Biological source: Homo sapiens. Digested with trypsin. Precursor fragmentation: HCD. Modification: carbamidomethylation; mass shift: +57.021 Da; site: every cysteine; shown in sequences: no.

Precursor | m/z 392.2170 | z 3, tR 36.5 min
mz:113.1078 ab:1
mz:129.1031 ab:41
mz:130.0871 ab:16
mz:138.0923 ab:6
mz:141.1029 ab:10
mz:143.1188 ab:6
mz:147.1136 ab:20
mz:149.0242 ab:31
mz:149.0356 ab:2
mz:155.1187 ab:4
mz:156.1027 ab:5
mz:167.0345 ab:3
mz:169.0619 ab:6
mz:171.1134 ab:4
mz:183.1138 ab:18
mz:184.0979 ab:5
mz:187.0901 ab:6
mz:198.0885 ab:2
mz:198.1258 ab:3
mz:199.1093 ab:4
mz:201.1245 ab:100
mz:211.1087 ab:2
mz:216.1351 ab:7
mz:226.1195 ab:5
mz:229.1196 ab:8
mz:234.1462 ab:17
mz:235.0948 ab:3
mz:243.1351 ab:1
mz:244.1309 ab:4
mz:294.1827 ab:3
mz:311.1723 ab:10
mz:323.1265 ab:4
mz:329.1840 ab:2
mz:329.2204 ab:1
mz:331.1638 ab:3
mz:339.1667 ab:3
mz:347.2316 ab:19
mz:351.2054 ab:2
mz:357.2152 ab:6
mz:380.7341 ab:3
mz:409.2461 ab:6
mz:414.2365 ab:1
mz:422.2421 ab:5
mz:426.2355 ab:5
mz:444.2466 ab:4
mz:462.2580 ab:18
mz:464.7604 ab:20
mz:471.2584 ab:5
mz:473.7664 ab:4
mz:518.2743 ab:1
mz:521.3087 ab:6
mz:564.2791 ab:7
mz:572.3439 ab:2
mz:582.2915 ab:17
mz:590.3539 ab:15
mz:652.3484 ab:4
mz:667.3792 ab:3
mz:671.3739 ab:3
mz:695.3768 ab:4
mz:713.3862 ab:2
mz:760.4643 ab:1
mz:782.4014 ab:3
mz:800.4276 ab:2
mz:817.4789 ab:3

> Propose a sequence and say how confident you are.
DLQ[Deamidated]GGIKDLSK (very high)

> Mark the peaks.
[(201.1245, "a2"), (129.1031, "y1-H2O"), (464.7604, "y9-H2O^2+"), (147.1136, "y1"), (347.2316, "y3"), (462.2580, "y4"), (234.1462, "y2"), (130.0871, "y1-NH3"), (590.3539, "y5"), (229.1196, "b2"), (216.1351, "y2-H2O"), (143.1188, "int GI-CO"), (357.2152, "int IKD"), (409.2461, "y8^2+"), (521.3087, "y10-H2O^2+"), (471.2584, "b9^2+"), (473.7664, "y9^2+"), (171.1134, "int GI"), (444.2466, "y4-H2O"), (244.1309, "int KD"), (695.3768, "b7-H2O"), (380.7341, "y7^2+"), (817.4789, "y8"), (211.1087, "b2-H2O"), (713.3862, "b7"), (572.3439, "y5-H2O"), (760.4643, "y7"), (414.2365, "int GIKD"), (329.2204, "y3-H2O"), (243.1351, "int LQ[Deamidated]")]

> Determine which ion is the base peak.
m/z 201.1245 is a2: the first 2 residues (DL), charge 1+, minus CO.

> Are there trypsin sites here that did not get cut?
The chain stayed uncut after K7, which makes 1.

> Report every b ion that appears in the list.
b2, b7 and b9.